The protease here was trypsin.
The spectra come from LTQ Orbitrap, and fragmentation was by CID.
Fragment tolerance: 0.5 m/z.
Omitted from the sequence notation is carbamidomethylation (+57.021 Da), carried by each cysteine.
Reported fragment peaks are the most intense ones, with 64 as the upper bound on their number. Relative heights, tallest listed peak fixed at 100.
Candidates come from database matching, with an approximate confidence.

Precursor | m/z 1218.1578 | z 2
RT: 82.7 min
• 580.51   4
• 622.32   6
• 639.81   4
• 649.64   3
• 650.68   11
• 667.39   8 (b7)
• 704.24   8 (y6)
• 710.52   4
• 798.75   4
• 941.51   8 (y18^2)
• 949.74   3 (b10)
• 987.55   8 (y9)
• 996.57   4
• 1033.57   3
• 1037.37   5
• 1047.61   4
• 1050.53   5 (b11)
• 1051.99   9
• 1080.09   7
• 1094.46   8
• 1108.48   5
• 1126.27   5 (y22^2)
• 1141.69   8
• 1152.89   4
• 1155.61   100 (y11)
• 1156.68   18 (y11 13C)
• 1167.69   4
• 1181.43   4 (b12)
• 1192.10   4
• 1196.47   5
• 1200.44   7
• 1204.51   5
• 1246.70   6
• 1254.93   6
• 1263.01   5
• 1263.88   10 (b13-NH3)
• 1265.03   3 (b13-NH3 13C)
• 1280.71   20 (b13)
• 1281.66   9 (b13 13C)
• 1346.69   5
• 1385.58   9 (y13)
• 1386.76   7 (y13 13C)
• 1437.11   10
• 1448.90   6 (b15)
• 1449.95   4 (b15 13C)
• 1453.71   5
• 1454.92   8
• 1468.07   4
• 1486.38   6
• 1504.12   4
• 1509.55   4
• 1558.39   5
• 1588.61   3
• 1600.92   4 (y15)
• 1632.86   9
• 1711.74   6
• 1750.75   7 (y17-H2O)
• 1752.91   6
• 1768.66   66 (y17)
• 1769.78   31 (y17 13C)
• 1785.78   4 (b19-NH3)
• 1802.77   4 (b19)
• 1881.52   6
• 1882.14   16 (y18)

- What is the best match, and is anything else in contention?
  LAGQAILPANTMVPAPADAPEFLK
Estimated probability: 0.99
Other contenders: nothing close

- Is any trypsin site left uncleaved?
  Missed cleavages: none.

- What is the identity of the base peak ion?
  m/z 1155.61 corresponds to y11, i.e. the last 11 residues (PAPADAPEFLK), charge 1+.